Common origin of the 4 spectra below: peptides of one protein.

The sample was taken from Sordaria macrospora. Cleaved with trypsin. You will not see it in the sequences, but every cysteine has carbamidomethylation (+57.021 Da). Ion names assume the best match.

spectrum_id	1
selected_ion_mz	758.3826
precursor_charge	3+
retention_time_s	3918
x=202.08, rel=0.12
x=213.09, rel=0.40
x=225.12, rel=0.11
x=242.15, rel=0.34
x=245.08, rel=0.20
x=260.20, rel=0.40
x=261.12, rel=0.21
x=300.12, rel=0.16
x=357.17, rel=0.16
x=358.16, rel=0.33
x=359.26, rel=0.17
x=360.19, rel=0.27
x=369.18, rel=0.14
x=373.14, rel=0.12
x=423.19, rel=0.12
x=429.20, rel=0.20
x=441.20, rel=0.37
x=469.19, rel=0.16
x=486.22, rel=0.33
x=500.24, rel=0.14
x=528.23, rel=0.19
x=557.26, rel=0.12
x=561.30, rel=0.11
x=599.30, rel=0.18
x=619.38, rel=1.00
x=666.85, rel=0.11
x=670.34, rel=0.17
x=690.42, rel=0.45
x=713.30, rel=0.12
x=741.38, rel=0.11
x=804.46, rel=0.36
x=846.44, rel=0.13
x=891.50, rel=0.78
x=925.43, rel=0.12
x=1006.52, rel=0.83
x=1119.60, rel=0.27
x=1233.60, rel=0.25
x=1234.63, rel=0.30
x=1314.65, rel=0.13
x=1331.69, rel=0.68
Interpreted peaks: NS internal = 202.08 | PD internal = 213.09 | b2-NH3 = 225.12 | b2 = 242.15 | DE internal = 245.08 | y2 = 260.20 | PY internal = 261.12 | SPD internal = 300.12 | b3 = 357.17 | DEI internal = 358.16 | y3 = 359.26 | PYV internal = 360.19 | QDE internal = 373.14 | DEIA internal = 429.20 | PDLD internal = 441.20 | b4-NH3 = 469.19 | b4 = 486.22 | PDLDS internal = 528.23 | b5 = 599.30 | y5 = 619.38 | b6 = 670.34 | y6 = 690.42 | b7 = 741.38 | y7 = 804.46 | y8 = 891.50 | b9-NH3 = 925.43 | y9 = 1006.52 | y10 = 1119.60 | y11 = 1234.63 | y12-NH3 = 1314.65 | y12 = 1331.69
Likeliest peptide: LQDEIAANSPDLDSNAPYVLK
Estimated confidence: secure, 99%
Also possible: none in contention

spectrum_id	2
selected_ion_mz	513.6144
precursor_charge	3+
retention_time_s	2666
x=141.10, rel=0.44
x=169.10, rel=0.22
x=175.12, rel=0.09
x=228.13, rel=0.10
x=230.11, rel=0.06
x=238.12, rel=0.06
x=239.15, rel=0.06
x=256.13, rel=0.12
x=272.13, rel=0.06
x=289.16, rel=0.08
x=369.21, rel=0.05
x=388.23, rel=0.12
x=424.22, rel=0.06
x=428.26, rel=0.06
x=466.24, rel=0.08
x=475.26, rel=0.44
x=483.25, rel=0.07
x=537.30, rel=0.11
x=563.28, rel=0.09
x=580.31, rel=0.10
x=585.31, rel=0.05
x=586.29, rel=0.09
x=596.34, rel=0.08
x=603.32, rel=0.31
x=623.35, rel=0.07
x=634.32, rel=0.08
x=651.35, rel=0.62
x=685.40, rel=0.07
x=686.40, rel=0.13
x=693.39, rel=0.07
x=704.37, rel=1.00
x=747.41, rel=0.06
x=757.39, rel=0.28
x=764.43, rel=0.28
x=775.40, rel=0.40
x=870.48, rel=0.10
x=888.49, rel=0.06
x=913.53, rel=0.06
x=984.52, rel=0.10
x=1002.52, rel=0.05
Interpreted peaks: a2 = 141.10 | b2 = 169.10 | y1 = 175.12 | LN internal = 228.13 | TQ internal = 230.11 | PSA-H2O internal = 238.12 | PSA internal = 256.13 | y2-NH3 = 272.13 | y2 = 289.16 | PSAL internal = 369.21 | y3 = 388.23 | b5 = 424.22 | y4 = 475.26 | PSALN internal = 483.25 | b6 = 537.30 | PPSALN internal = 580.31 | y5-H2O = 585.31 | y5-NH3 = 586.29 | PSALNI internal = 596.34 | y5 = 603.32 | a7 = 623.35 | b7-NH3 = 634.32 | b7 = 651.35 | y6 = 704.37 | b8-NH3 = 747.41 | y7-H2O = 757.39 | b8 = 764.43 | y7 = 775.40 | y8-H2O = 870.48 | y8 = 888.49 | y9-H2O = 984.52 | y9 = 1002.52
Likeliest peptide: APPSALNIATQSVNR
Estimated confidence: secure, 99%
Also possible: none in contention

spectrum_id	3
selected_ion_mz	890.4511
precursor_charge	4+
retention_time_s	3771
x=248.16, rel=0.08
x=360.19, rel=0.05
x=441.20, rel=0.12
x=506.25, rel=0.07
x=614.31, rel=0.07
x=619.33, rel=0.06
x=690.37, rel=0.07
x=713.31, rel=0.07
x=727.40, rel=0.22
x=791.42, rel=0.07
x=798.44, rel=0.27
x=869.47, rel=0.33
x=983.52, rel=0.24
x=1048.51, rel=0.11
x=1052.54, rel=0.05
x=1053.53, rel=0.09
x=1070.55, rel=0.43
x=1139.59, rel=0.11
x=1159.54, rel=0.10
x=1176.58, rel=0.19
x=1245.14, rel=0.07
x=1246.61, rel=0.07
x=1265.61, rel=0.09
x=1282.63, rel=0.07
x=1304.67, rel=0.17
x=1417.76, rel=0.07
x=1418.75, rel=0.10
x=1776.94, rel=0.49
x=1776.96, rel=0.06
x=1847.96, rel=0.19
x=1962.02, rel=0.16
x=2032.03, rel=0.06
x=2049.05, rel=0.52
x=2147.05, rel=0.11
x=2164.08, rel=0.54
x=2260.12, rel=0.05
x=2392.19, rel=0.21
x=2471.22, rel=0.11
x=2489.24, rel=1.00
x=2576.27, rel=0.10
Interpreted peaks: y2 = 248.16 | PYV internal = 360.19 | PDLD internal = 441.20 | y4 = 506.25 | b5 = 614.31 | y5 = 619.33 | y6 = 690.37 | b6 = 727.40 | y7 = 791.42 | b7 = 798.44 | b8 = 869.47 | b9 = 983.52 | y9 = 1048.51 | b10-H2O = 1052.54 | b10-NH3 = 1053.53 | b10 = 1070.55 | y10-NH3 = 1159.54 | y10 = 1176.58 | y22^2 = 1245.14 | b12-NH3 = 1265.61 | b12 = 1282.63 | y11 = 1304.67 | y12 = 1417.76 | y12+i = 1418.75 | y15 = 1776.94 | y17 = 1962.02 | y18-NH3 = 2032.03 | y18 = 2049.05 | y19-NH3 = 2147.05 | y19 = 2164.08 | y20-NH3 = 2260.12 | y21 = 2392.19 | y22-H2O = 2471.22 | y22 = 2489.24 | y23 = 2576.27
Likeliest peptide: KLQDEIAANSPDLDSNAPYVLKQEQTALEETK
Estimated confidence: secure, 99%
Also possible: none in contention

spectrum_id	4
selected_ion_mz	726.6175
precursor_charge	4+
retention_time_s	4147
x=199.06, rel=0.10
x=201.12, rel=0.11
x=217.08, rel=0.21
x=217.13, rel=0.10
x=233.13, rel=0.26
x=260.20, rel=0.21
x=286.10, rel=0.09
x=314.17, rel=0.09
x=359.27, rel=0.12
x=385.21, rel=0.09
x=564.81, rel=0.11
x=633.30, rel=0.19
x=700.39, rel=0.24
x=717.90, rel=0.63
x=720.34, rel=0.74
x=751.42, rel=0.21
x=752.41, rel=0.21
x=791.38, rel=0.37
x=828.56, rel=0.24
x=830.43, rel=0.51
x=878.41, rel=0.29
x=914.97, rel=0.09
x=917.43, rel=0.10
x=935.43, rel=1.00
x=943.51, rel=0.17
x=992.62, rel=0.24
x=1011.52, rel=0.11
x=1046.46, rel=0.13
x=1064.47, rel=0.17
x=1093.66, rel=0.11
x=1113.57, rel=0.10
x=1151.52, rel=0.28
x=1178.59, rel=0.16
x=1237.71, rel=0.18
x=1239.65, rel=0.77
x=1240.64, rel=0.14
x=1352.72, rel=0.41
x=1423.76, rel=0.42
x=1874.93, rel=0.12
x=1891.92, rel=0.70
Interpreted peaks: IS internal = 201.12 | SE internal = 217.08 | y2 = 260.20 | b3 = 314.17 | b4 = 385.21 | y5 = 633.30 | y6 = 720.34 | y7 = 791.38 | y8 = 878.41 | y9-H2O = 917.43 | y9 = 935.43 | y10-H2O = 1046.46 | y10 = 1064.47 | y11 = 1151.52 | b11 = 1239.65 | b12 = 1352.72 | b13 = 1423.76
Likeliest peptide: IAEAVQKLEEQIAISESEGSASEEDLK
Estimated confidence: secure, 99%
Also possible: none in contention

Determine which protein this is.
Tubulin-specific chaperone A (SMACR_04584, A0A8S9A5S3).

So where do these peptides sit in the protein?
APPSALNIATQSVNR (2-16), KLQDEIAANSPDLDSNAPYVLKQEQTALEETK (37-68), LQDEIAANSPDLDSNAPYVLK (38-58), IAEAVQKLEEQIAISESEGSASEEDLK (78-104).

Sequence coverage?
74 of the 120 residues, or 62%.